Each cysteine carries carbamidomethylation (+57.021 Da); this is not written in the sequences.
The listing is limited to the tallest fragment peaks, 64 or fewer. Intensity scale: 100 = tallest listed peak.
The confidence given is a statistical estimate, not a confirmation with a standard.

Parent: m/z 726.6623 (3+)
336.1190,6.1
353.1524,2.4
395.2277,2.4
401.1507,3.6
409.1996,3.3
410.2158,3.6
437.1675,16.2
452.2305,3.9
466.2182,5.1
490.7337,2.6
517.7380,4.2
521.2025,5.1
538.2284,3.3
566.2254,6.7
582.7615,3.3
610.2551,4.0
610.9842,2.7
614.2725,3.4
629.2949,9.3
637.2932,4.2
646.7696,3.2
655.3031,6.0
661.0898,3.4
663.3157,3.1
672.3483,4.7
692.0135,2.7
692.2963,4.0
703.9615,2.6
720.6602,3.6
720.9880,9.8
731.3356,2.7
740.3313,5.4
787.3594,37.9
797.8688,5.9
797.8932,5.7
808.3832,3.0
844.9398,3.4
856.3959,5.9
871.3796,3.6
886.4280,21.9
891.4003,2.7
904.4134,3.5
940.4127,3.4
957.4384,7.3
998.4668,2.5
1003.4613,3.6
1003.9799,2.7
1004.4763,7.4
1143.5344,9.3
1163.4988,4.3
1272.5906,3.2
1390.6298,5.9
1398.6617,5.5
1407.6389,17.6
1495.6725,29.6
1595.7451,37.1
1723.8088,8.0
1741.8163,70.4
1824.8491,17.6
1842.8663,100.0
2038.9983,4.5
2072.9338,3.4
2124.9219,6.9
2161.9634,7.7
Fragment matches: 629.29 [y5+], 787.36 [y7+ +GT], 886.43 [y8+ +V], 1143.53 [y10+ +QE], 1495.67 [y13+ +SHQ], 797.87 [y14++ +V], 1741.82 [y15+ +F], 1842.87 [y16+ +T], 1003.46 [y17++ +Y], 336.12 [b3+ +DGY], 437.17 [b4+ +T], 1163.50 [b10+], 646.77 [b11++ +E], 1390.63 [y12-H2O+], 1723.81 [y15-H2O+], 1824.85 [y16-H2O+], 566.23 [b5-H2O+], 720.66 [parent-H2O+++], 720.99 [parent-NH3+++]
Match: DGYTFVSHQQEVGTGYFDK
Estimated confidence: high, 99%
Chemical formula: C98H136N24O33 | Precursor error: -2.3 ppm | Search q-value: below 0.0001 | Source protein: Isocitrate lyase (aceA, P0A9G6) | Location: 392-410 | Taxon: Escherichia coli | Observed mass: 2176.965 Da

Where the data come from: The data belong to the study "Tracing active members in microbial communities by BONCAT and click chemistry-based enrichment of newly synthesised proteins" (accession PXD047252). Organisms in this study: Saccharomyces cerevisiae and Escherichia coli str. K-12 substr. W3110. Experimental condition: extract: newly synthesised protein eluate (amino acid-blocked streptavidin beads). The digesting enzyme was trypsin. MS used: Bruker Daltonics timsTOF series.